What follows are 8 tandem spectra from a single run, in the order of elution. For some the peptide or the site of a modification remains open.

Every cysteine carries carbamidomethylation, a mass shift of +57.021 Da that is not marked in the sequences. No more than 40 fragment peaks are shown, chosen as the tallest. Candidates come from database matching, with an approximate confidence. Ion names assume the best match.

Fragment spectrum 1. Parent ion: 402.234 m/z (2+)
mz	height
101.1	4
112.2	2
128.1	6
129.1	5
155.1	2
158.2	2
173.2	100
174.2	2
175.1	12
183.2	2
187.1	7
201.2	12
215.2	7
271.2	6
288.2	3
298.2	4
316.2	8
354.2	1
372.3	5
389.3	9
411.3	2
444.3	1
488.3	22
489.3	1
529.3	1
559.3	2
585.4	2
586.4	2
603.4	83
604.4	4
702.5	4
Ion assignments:
* 175.1 = y1
* 389.3 = y3
* 488.3 = y4
* 603.4 = y5
* 702.5 = y6
* 201.2 = b2
* 316.2 = b3
* 158.2 = y1-NH3
* 271.2 = y2-NH3
* 372.3 = y3-NH3
* 585.4 = y5-H2O
* 586.4 = y5-NH3
* 183.2 = b2-H2O
* 298.2 = b3-H2O
* 173.2 = a2
* 489.3 = y4 M+1
* 604.4 = y5 M+1
Candidate: TVDVTIR - 0.98

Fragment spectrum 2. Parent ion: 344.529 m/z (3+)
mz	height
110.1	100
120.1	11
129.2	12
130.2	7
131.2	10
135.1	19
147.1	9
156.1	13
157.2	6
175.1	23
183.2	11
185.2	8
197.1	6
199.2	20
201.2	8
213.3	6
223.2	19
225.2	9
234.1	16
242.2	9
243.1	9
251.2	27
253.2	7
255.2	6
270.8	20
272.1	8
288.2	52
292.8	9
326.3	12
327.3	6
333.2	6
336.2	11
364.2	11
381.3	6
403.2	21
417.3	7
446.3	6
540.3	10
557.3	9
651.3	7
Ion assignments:
* 175.1 = y1
* 288.2 = y2
* 403.2 = y3
* 540.3 = y4
* 270.8 = y4 2+
* 251.2 = b2
* 364.2 = b3
* 651.3 = y5-NH3
* 223.2 = a2
* 336.2 = a3
* 110.1 = immonium H
Candidate: HLLQHDLR - 0.99

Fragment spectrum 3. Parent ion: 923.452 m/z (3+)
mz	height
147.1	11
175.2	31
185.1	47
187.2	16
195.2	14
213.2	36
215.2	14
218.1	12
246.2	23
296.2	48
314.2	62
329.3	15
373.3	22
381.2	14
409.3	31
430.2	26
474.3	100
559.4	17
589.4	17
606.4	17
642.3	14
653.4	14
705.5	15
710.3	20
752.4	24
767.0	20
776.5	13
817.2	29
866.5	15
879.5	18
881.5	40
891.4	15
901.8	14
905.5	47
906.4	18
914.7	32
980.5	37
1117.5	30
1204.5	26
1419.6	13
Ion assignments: none
Candidate: no confident match

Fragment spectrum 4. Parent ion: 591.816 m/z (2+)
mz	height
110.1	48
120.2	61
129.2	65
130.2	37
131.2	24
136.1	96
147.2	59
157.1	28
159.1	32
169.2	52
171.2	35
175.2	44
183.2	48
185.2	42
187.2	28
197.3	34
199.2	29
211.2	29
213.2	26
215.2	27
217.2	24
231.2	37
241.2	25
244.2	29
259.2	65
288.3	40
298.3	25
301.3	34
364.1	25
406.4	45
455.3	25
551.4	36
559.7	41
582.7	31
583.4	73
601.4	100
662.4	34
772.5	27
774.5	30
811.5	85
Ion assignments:
* 147.2 = y1
* 601.4 = y5
* 301.3 = y5 2+
* 811.5 = y7
* 406.4 = y7 2+
* 259.2 = b2
* 129.2 = y1-H2O
* 241.2 = b2-H2O
* 231.2 = a2
* 582.7 = precursor-H2O 2+
Candidate: EELPLPEEVK - 0.60

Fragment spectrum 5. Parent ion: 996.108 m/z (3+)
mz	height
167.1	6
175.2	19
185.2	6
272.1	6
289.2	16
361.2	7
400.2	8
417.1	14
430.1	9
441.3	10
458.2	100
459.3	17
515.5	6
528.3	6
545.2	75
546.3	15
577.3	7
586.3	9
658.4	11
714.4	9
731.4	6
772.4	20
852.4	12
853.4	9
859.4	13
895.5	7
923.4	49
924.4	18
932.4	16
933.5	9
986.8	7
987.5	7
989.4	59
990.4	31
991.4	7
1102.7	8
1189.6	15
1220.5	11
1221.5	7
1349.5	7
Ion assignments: none
Candidate: not identified

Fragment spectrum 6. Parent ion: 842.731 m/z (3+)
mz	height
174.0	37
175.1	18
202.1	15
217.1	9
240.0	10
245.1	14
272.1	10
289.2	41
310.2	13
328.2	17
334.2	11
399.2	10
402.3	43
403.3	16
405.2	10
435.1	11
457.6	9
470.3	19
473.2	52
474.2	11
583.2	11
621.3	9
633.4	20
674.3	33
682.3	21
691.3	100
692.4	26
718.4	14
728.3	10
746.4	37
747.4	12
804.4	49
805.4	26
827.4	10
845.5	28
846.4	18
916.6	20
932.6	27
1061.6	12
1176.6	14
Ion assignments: none
Candidate: not identified

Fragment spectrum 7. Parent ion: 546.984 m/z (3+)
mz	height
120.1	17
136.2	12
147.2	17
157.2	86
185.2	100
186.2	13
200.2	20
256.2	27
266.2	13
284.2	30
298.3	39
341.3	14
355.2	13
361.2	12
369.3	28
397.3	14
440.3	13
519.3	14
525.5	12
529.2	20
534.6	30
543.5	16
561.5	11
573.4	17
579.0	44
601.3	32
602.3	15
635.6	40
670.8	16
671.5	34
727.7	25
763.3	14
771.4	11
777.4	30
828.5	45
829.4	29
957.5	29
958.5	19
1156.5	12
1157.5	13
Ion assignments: none
Candidate: unidentified

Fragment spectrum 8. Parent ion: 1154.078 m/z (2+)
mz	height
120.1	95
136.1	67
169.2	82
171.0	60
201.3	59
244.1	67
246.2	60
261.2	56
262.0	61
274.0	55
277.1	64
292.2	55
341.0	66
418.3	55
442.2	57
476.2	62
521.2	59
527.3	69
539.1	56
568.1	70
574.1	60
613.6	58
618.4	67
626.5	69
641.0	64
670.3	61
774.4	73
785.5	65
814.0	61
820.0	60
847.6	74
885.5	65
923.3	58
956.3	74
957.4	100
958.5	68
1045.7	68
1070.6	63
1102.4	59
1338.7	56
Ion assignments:
* 246.2 = b2
* 418.3 = b4
Candidate: MNGDKIPTTITSDSHLHNGLR - 0.55

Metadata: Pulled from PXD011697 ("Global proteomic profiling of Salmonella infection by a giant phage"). Experimental condition: organism: Salmonella enterica serovar Typhimurium; material: cells; medium: M9CA medium with glucose. Digestion enzyme: trypsin. MS used: Orbitrap Fusion Lumos. Fragment tolerance: 0.5 m/z.